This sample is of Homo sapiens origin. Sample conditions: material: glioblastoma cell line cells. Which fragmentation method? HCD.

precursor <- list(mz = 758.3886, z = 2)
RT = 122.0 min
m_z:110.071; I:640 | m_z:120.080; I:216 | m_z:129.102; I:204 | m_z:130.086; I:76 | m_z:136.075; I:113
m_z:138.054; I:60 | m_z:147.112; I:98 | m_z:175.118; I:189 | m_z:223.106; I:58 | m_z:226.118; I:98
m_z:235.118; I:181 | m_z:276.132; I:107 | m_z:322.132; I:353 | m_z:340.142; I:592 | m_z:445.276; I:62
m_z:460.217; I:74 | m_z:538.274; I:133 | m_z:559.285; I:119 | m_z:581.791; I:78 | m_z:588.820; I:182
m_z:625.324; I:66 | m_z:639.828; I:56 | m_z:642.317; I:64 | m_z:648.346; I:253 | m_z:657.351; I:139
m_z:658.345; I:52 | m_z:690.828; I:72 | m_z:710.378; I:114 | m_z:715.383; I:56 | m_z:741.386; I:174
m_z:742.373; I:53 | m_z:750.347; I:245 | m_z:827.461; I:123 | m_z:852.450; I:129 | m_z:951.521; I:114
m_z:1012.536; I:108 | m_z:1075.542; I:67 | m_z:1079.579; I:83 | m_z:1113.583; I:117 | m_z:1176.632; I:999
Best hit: AMHPQVNIYSVTR (confidence 99%)
Formula: C66H106N20O19S
Monoisotopic mass: 1514.7664 Da
Bonds covered: 7 of 12
From protein: Fascin (FSCN1, Q16658)
Location: 137-149
Organism: Homo sapiens
Neutral mass: 1514.763 Da
Order not shown by the fragments: A1-M2, N7-I8, Y9-T12
Ion assignments: y(1) = 175.118, y(5) = 625.324, y(7) = 852.450, y(8) = 951.521, y(9) = 1079.579, y(10) = 1176.632, y(10)++ = 588.820, y(11)++ = 657.351, b(3) = 340.142, y(11)-H2O++ = 648.346, b(3)-H2O = 322.132, internal PQ = 226.118, internal HP = 235.118, H immonium = 110.071, Y immonium = 136.075